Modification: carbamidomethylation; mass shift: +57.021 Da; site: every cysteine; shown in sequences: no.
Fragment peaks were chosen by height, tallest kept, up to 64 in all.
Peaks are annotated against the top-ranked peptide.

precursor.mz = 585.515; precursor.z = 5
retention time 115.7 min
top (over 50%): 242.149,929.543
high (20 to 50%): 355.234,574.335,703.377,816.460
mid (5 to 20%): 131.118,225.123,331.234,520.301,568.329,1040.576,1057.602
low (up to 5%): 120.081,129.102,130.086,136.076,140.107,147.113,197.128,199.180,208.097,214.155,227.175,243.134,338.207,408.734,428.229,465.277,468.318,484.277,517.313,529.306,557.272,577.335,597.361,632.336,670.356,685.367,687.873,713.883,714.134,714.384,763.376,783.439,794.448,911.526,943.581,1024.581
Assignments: 147.113: y1 +K; 794.448: y13(2+); 129.102: y1-H2O; 130.086: y1-NH3; 120.081: F immonium; 136.076: Y immonium
Interpretation: ASEEHLKQHYIDLK(prop)DRPFFPGLVK
P(correct): 0.25
Alternative assignments: IQLEIYQYEEDILTVLGVLLSDTQK (0.20); anything else (0.55)
More than one peptide fits the precursor and some of the fragments.
Precursor neutral mass: 2922.539 Da

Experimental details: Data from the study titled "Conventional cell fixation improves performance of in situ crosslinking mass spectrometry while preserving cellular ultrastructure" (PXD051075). Species in the dataset: Escherichia coli and Homo sapiens. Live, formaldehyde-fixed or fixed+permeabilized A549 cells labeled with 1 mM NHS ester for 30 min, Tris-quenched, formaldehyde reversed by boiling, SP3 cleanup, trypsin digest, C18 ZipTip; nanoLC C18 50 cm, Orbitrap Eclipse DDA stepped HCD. Recorded for this sample: strain: A549; material: cells; treatment: 4% formaldehyde fixation; dose: 1 mM labeling reagent; time: 30 min labeling; medium: Ham's F-12K with 10% FBS. Digestion protease: trypsin. MS instrument: Orbitrap Eclipse | fragmentation: HCD.